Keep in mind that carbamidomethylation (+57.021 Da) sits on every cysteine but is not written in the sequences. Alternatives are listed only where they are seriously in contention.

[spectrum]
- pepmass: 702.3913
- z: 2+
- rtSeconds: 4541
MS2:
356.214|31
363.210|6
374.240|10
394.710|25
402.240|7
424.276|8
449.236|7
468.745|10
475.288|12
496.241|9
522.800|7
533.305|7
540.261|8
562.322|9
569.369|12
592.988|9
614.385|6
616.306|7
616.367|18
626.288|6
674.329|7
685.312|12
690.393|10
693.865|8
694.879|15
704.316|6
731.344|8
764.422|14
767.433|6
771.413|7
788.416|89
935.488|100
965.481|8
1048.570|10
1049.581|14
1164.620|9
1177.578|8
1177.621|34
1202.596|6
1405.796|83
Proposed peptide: LLEIFPELSSQK (99%)
Theoretical neutral mass: 1402.7708 Da | Intensity explained: 49% | Cleavages seen: 6 of 11 | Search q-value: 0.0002 | Protein: histidine kinase (SAMN05444388_102406, A0A1M5J6Y5) | Location: 736-747 | Organism: Flavobacterium johnsoniae | Observed mass: 1402.768 Da
Fragment ions: {"449.236": "y4", "562.322": "y5 +L", "788.416": "y7 +PE", "394.710": "y7++", "935.488": "y8 +F", "1048.570": "y9 +I", "1177.621": "y10 +E", "356.214": "b3 +LLE", "616.367": "b5 +IF", "674.329": "y6-NH3"}

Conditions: Source organism: Flavobacterium johnsoniae. Experimental condition: medium: CYE medium. Cleaved with trypsin. These spectra were measured on timsTOF Pro.